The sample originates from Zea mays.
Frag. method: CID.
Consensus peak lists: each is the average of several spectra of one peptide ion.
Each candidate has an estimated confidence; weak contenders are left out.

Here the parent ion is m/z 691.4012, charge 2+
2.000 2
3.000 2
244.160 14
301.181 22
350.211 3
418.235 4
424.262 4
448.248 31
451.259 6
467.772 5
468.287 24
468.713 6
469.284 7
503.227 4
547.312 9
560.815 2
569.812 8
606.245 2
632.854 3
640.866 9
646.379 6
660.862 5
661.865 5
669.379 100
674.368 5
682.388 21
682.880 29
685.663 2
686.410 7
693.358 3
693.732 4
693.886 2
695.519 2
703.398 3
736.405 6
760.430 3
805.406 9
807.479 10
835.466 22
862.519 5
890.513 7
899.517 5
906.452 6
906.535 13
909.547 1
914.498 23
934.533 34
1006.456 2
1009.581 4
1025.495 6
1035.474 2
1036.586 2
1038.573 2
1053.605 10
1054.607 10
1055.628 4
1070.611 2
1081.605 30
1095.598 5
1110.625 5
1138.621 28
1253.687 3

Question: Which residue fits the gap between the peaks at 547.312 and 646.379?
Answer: The gap is 99.067, which matches valine (V), residue mass 99.068.

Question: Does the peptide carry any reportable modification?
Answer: No modifications to list.

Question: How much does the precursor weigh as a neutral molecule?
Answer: Computed: 1380.788 Da. Method: (m/z − 1.00728) × 2.

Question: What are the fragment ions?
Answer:
244.160 → y2
301.181 → y3
448.248 → y4
547.312 → y5
646.379 → y6
703.398 → y7
760.430 → y8
914.498 → y10
1070.611 → y11
640.866 → y13^2
468.287 → b4
736.405 → b8
835.466 → b9
418.235 → b9^2
934.533 → b10
467.772 → b10^2
1081.605 → b11
1138.621 → b12
569.812 → b12^2
451.259 → b4-NH3
560.815 → b12-H2O^2
807.479 → a9
906.535 → a10
1053.605 → a11
1110.625 → a12
682.388 → precursor-H2O^2
682.880 → precursor-NH3^2
424.262 → LRPG internal
469.284 → b4+i
1054.607 → a11+i
1055.628 → a11+2i

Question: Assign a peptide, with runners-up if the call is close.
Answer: {"TPLRPGGGVVFGPK": "99%"}

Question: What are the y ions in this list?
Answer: y2, y3, y4, y5, y6, y7, y8, y10, y11 and y13.

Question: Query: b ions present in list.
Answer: b4, b8, b9, b10, b11 and b12.

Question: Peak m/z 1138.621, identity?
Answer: The ion at m/z 1138.621 is b12, corresponding to the first 12 residues (TPLRPGGGVVFG), charge 1+.